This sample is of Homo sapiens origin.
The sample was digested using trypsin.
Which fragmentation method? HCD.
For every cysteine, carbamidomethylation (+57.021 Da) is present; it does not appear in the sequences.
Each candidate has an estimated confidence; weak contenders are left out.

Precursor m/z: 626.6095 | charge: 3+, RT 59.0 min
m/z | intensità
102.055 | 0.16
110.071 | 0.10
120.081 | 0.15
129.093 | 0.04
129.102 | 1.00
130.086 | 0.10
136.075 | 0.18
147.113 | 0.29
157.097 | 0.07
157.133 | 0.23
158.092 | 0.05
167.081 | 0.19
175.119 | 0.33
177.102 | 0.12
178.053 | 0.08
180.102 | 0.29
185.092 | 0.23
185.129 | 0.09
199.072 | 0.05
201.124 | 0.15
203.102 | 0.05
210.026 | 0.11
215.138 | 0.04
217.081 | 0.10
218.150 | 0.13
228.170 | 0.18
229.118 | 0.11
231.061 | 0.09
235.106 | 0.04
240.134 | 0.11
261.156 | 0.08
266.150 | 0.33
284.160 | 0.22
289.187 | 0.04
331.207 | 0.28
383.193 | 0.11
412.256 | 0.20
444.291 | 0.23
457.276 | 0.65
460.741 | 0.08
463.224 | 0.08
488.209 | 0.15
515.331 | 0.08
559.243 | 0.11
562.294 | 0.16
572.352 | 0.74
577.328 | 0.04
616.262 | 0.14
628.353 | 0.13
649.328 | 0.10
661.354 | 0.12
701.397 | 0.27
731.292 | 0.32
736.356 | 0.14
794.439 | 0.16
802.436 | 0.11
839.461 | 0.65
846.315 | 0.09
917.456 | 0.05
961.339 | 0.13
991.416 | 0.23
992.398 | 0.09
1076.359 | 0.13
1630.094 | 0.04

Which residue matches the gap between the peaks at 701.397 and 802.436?
gap=101.039; residue=threonine (T); residue mass=101.048

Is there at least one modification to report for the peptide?
Yes. Modification list: deamidation on N8.

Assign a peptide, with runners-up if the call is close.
{"SREDAGDN[+0.9840]DDTEGAIGVR": "firm"}

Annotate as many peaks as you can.
102.055 → imm(E)
158.092 → y1-NH3
175.119 → y1
331.207 → y3
444.291 → y4
488.209 → b4
515.331 → y5
559.243 → b5
572.352 → y6
616.262 → b6
701.397 → y7
731.292 → b7
802.436 → y8
846.315 → b8
917.456 → y9
961.339 → b9
1076.359 → b10

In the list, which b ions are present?
b4, b5, b6, b7, b8, b9 and b10.

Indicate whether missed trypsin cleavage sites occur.
Yes; the enzyme missed 1, after R2.

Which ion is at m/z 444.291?
That peak, m/z 444.291, is y4: the last 4 residues (IGVR), charge 1+.